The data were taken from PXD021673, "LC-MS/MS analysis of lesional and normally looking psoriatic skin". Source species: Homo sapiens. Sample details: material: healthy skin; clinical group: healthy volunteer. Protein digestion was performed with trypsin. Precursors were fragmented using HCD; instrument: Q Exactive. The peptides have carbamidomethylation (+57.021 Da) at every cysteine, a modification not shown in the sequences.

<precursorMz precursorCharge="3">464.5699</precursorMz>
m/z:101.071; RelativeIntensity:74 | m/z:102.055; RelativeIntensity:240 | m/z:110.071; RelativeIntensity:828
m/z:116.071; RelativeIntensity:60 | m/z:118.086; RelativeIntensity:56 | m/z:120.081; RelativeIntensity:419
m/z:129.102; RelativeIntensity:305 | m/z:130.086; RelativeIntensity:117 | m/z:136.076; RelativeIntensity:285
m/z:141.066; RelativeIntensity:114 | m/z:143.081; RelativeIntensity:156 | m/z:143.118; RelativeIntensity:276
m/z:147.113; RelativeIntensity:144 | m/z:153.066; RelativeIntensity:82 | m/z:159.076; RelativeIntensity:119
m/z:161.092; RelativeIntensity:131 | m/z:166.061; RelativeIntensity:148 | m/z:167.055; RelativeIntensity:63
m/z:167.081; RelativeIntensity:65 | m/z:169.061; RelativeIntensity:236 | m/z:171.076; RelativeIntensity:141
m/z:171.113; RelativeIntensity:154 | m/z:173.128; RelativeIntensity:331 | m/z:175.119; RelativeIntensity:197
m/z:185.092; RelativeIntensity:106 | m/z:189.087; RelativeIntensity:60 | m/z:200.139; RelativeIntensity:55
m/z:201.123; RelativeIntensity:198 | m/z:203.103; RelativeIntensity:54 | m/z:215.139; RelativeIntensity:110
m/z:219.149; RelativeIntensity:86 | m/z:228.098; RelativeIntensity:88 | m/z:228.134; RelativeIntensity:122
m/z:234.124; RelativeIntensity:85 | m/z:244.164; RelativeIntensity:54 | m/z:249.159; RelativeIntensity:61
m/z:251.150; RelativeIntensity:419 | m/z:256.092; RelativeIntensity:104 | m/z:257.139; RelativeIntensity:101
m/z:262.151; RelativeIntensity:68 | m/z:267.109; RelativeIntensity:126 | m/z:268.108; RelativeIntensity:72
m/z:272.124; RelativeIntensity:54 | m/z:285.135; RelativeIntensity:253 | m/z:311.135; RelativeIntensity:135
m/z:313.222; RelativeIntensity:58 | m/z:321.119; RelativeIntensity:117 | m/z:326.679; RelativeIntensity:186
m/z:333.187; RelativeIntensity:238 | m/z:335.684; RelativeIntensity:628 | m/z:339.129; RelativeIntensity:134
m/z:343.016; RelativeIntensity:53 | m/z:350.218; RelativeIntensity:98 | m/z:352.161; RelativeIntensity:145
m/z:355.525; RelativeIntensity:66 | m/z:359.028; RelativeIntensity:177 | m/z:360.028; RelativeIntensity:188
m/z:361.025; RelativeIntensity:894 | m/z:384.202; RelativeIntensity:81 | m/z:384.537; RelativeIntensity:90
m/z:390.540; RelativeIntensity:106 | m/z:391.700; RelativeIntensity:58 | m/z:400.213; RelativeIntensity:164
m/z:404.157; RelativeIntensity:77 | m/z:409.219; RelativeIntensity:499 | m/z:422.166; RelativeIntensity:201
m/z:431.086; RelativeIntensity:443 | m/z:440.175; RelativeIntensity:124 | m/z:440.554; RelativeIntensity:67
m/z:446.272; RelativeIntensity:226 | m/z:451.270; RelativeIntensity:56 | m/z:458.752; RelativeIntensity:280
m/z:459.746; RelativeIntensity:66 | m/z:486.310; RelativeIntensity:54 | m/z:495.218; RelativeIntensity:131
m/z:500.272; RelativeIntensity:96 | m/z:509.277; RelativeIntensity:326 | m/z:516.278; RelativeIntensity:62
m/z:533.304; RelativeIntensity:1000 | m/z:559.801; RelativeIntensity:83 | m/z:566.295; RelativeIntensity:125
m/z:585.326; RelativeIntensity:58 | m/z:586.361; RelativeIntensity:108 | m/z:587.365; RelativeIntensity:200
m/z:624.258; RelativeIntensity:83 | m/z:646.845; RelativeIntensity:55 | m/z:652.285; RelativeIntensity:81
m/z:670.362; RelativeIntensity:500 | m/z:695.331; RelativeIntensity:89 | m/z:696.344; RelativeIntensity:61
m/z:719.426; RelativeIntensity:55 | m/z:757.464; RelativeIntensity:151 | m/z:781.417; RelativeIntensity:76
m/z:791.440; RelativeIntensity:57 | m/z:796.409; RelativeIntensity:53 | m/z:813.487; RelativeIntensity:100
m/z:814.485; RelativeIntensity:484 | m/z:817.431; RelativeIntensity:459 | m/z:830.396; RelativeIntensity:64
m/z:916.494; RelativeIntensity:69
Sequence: EGSTTVFHSLASR
Estimated confidence: 0.99
Close rivals: -
Modified residues: none | Monoisotopic mass: 1390.6841 Da | Precursor error: +2.7 ppm | Intensity explained: 49% | Bonds covered: 10 of 12 | Protein: Fatty acid synthase (FASN, P49327) | Taxon: Homo sapiens | Neutral mass: 1390.688 Da
Labelled peaks:
175.12  y1
262.15  y2
333.19  y3
446.27  y4
533.30  y5
670.36  y6
335.68  y6 2+
817.43  y7
409.22  y7 2+
916.49  y8
458.75  y8 2+
509.28  y9 2+
559.80  y10 2+
516.28  y5-NH3
326.68  y6-H2O 2+
400.21  y7-H2O 2+
500.27  y9-H2O 2+
169.06  b2-H2O
256.09  b3-H2O
102.06  a1
159.08  a2
696.34  precursor 2+
161.09  ST-CO internal
171.08  ST-H2O internal
173.13  TV-CO internal
185.09  TT-H2O internal
189.09  ST internal
201.12  TV internal
203.10  TT internal
257.14  FH-CO internal
285.14  FH internal
384.20  VFH internal
110.07  Imm-H
120.08  Imm-F